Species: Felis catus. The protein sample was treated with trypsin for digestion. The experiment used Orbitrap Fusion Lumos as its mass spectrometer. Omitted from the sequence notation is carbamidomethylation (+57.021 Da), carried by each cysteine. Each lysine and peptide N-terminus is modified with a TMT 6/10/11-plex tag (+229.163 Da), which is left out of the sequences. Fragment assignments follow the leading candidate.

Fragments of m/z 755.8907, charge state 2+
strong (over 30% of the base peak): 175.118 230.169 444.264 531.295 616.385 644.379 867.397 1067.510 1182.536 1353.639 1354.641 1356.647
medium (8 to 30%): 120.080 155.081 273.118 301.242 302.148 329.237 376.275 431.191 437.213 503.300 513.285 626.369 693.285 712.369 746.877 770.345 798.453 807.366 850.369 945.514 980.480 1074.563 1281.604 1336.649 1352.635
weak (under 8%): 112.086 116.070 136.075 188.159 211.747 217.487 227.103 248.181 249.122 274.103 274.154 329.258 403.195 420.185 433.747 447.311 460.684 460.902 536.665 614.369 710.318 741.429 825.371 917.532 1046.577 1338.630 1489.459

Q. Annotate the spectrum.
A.
y1 175.118
y3 437.213
y6 770.345
y7 867.397
y8 980.480
y9 1067.510
y10 1182.536
b1 329.237
b2 444.264
b3 531.295
b4 644.379
b5 741.429
b6 798.453
b7 945.514
b8 1074.563
b10 1336.649
y2-NH3 273.118
y3-NH3 420.185
y7-NH3 850.369
b3-H2O 513.285
b4-H2O 626.369
a1 301.242
a3 503.300
a4 616.385
prec-H2O^2 746.877
internal PG 155.081
internal PGF 302.148
internal PGFE 431.191
internal PGFEFD 693.285
Imm-R-NH3 112.086
Imm-F 120.080
intact tag 230.169

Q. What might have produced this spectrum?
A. VDSIPGFEFDR
Posterior probability: 0.99
Alternatives: n/a

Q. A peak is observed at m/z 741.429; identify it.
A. That peak, m/z 741.429, is b5: the first 5 residues (VDSIP), charge 1+.